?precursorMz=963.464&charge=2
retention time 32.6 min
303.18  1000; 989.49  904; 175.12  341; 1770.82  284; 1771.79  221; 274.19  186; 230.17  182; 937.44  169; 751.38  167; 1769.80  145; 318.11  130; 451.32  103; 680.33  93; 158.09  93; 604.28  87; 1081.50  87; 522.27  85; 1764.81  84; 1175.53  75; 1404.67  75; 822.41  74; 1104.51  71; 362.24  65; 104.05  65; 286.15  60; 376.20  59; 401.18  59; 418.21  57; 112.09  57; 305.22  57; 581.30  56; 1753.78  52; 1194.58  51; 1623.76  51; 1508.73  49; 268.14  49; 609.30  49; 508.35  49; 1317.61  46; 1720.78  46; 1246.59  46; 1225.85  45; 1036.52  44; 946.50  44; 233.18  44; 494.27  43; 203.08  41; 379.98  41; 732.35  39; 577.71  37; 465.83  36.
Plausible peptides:
- (+304.21)-GC(+57.02)SAAADGSLQWDGAR - 0.99
Modifications: a TMTpro tag on the N-terminus and carbamidomethylation on C2 | Theoretical neutral mass: 1924.9022 Da | Cleavages seen: 13 of 15 | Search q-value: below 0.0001 | Source protein: RUS family member 1 (Rusf1, Q91W34) | Taxon: Mus musculus | Precursor neutral mass: 1924.913 Da
Assigned peaks:
175.12	y1
303.18	y3
418.21	y4
604.28	y5
732.35	y6
989.49	y9
1104.51	y10
1175.53	y11
1246.59	y12
1317.61	y13
1404.67	y14
362.24	b1
522.27	b2
609.30	b3
680.33	b4
751.38	b5
822.41	b6
937.44	b7
1081.50	b9
1194.58	b10
1508.73	b12
1623.76	b13
158.09	y1-17
286.15	y3-17
401.18	y4-17
494.27	a2
581.30	a3
112.09	imm R-17
305.22	cleaved tag

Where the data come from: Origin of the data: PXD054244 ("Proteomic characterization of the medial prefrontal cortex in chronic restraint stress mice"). The sample under study is from Mus musculus. Conditions of this sample: material: medial prefrontal cortex. The protease here was trypsin. Which instrument? Orbitrap Fusion Lumos.